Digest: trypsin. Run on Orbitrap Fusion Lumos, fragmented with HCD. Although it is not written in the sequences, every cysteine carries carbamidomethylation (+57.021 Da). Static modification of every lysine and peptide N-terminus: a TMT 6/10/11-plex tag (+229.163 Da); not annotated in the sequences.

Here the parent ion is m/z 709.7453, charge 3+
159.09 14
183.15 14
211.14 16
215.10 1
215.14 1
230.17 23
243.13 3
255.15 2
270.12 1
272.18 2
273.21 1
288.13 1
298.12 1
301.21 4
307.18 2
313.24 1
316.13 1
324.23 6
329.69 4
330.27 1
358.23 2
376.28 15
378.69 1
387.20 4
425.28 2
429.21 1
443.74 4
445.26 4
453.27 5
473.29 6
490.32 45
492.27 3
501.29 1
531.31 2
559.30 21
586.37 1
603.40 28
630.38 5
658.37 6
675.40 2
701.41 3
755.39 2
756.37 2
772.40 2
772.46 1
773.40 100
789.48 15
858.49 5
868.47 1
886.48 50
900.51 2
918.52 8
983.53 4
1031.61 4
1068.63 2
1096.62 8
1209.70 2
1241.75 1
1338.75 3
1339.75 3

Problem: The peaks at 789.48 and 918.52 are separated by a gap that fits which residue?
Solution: Delta = 129.04; match: glutamate (E) (residue mass 129.04).

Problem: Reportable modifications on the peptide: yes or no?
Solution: No, none.

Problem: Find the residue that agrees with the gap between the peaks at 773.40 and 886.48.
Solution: The gap equals 113.08 and corresponds to leucine or isoleucine (L/I), which has a residue mass of 113.08.

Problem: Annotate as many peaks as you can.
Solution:
immonium W 159.09
LP-CO internal 183.15
LP internal 211.14
VD internal 215.10
LE-CO internal 215.14
tag ion 230.17
LE internal 243.13
a1 273.21
EW-CO internal 288.13
EW-H2O internal 298.12
b1 301.21
EW internal 316.13
LPL internal 324.23
b2 358.23
y1 376.28
LEW internal 429.21
b3 445.26
PLLE internal 453.27
y2-NH3 473.29
y2 490.32
a4 531.31
b4 559.30
y3-NH3 586.37
y3 603.40
a5 630.38
b5 658.37
b6-H2O 755.39
b6-NH3 756.37
y4-NH3 772.46
b6 773.40
y4 789.48
a7 858.49
b7-H2O 868.47
b7 886.48
y5-H2O 900.51
y5 918.52
b8 983.53
y6 1031.61
a9 1068.63
b9 1096.62
b10 1209.70
y8 1241.75
b11 1338.75
b11 M+1 1339.75

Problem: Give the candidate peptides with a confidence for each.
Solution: AGSNVDLPLLEWLNK [0.99]

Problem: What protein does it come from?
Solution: Guanine deaminase (Gda, Q9R111), residues 91 to 105 (other genes whose proteins hold it: 1).